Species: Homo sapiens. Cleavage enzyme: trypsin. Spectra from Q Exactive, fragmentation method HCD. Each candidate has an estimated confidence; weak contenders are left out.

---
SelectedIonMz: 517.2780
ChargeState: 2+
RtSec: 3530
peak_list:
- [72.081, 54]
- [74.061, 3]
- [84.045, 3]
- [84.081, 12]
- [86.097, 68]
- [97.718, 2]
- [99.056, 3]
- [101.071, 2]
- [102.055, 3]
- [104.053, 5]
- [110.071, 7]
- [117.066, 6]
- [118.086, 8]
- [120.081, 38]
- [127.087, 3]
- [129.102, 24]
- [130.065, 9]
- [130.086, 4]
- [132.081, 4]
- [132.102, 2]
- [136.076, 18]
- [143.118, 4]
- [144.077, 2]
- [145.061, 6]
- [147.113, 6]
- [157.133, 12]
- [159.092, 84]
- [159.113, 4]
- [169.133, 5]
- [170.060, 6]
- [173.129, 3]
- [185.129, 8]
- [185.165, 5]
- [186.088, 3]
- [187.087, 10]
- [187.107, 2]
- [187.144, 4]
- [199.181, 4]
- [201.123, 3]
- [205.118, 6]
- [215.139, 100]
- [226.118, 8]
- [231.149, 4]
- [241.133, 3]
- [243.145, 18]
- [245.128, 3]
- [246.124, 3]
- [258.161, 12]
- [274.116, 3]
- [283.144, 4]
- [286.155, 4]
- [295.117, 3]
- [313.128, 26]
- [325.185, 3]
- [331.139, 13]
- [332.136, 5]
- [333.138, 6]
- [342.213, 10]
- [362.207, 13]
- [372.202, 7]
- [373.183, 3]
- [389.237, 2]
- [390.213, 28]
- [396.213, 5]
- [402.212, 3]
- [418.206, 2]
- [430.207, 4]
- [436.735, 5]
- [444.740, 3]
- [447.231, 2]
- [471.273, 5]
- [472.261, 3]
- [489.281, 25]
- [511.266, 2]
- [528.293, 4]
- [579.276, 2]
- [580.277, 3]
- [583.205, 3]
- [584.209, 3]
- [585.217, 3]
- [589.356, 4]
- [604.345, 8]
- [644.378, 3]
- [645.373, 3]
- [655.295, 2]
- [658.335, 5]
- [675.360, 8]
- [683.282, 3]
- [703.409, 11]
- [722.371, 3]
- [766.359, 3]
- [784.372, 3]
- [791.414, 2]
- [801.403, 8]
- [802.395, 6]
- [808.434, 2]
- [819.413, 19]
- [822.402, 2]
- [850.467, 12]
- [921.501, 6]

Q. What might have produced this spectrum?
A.
  GSWVNKFPV 0.99

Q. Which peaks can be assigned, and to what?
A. 118.086 = y1 +V, 215.139 = y2 +P, 362.207 = y3 +F, 604.345 = y5 +NK, 703.409 = y6 +V, 145.061 = b2 +GS, 331.139 = b3 +W, 430.207 = b4 +V, 819.413 = b7 +NKF, 436.735 = y7-NH3^2, 313.128 = b3-H2O, 801.403 = b7-H2O, 117.066 = a2, 402.212 = a4, 791.414 = a7, 243.145 = internal-NK, 245.128 = internal-FP, 246.124 = internal-SW-CO, 258.161 = internal-WV-CO, 274.116 = internal-SW, 286.155 = internal-WV, 342.213 = internal-VNK, 390.213 = internal-NKF, 489.281 = internal-VNKF, 528.293 = internal-WVNK, 72.081 = imm(V), 84.081 = imm(K-NH3), 120.081 = imm(F), 159.092 = imm(W)

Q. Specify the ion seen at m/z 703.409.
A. For m/z 703.409, the assignment is y6: the last 6 residues (VNKFPV), charge 1+.

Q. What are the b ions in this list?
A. b2, b3, b4 and b7.